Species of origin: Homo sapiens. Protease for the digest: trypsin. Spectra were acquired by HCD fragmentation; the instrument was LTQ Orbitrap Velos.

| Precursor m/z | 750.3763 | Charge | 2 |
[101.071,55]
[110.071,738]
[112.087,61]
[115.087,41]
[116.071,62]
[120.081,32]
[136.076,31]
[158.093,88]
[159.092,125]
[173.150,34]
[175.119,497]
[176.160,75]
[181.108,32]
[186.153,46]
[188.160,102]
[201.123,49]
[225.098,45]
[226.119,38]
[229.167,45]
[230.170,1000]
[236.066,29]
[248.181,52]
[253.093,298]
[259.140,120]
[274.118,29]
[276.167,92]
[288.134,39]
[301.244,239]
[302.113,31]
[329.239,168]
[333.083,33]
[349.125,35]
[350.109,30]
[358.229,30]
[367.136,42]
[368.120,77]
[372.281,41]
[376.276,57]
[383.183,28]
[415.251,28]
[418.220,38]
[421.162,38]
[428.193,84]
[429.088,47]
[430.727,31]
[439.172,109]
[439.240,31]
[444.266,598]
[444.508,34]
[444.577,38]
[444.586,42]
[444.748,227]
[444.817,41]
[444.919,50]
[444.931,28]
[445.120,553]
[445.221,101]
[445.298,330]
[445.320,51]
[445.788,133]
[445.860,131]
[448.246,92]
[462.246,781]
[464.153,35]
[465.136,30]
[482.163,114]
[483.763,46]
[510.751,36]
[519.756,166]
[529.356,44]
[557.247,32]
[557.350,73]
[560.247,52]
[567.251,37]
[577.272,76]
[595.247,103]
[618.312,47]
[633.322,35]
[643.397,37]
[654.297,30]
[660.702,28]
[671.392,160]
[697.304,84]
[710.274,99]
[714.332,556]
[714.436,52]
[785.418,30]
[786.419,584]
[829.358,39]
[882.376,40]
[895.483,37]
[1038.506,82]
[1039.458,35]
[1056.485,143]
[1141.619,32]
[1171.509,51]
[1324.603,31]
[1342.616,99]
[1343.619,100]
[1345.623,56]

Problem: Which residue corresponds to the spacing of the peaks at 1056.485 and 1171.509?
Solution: The gap equals 115.024 and corresponds to aspartate (D), which has a residue mass of 115.027.

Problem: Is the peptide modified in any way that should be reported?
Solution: Yes. Mods: a TMT 6/10/11-plex tag on the N-terminus.

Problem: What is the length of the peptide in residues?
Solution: A total of 10 residues.

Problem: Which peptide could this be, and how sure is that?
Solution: [+229.1629]-VDINDHDWTR
Assignment confidence: almost certain, 99%

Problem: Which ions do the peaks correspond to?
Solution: 175.119: y1, 276.167: y2, 462.246: y3, 577.272: y4, 714.332: y5, 829.358: y6, 1056.485: y8, 1171.509: y9, 329.239: b1, 444.266: b2, 557.350: b3, 671.392: b4, 786.419: b5, 1038.506: b7, 519.756: b7^2, 158.093: y1-NH3, 259.140: y2-NH3, 445.221: y3-NH3, 560.247: y4-NH3, 697.304: y5-NH3, 1039.458: y8-NH3, 510.751: b7-H2O^2, 301.244: a1, 529.356: a3, 643.397: a4, 225.098: int(DH-CO), 253.093: int(DH), 274.118: int(DW-CO), 288.134: int(WT), 302.113: int(DW), 367.136: int(NDH), 368.120: int(DHD), 439.172: int(HDW), 482.163: int(NDHD), 110.071: imm. H, 112.087: imm. R-NH3, 159.092: imm. W, 230.170: tag ion

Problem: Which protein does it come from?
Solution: Semenogelin-2 (SEMG2, Q02383), residues 71 to 80.